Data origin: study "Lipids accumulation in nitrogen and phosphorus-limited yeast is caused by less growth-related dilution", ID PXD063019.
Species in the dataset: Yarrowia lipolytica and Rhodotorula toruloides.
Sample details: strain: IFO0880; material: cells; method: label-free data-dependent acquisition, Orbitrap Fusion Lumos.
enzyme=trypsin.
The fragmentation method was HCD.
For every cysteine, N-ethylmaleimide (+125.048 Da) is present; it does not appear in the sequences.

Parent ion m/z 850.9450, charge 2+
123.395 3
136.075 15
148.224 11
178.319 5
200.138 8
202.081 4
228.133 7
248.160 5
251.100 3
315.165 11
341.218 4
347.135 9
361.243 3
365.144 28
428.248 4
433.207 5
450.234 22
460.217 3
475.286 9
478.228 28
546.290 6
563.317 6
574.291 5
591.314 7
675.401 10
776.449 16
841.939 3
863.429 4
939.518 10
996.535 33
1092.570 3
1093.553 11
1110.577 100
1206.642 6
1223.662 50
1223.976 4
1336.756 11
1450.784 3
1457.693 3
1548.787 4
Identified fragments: 136.075 = immonium Y, 200.138 = internal-NL-CO, 202.081 = internal-SN, 228.133 = internal-NL, 248.160 = y2, 251.100 = b2, 315.165 = internal-SNL, 341.218 = internal-NLI, 347.135 = b3-H2O, 361.243 = y3, 365.144 = b3, 428.248 = internal-SNLI, 450.234 = a4, 460.217 = b4-H2O, 475.286 = y4, 478.228 = b4, 563.317 = a5, 574.291 = b5-NH3, 591.314 = b5, 675.401 = y6, 776.449 = y7, 841.939 = precursor-H2O 2+, 939.518 = y8, 996.535 = y9, 1092.570 = y10-H2O, 1093.553 = y10-NH3, 1110.577 = y10, 1206.642 = y11-NH3, 1223.662 = y11, 1450.784 = y13
Putative IDs:
* YSNLINGYTSLNLTK, probability 99%
Chemical formula: C76H121N19O25; Calculated monoisotopic mass: 1699.8781 Da; Matched intensity: 88%; Measured neutral mass: 1699.875 Da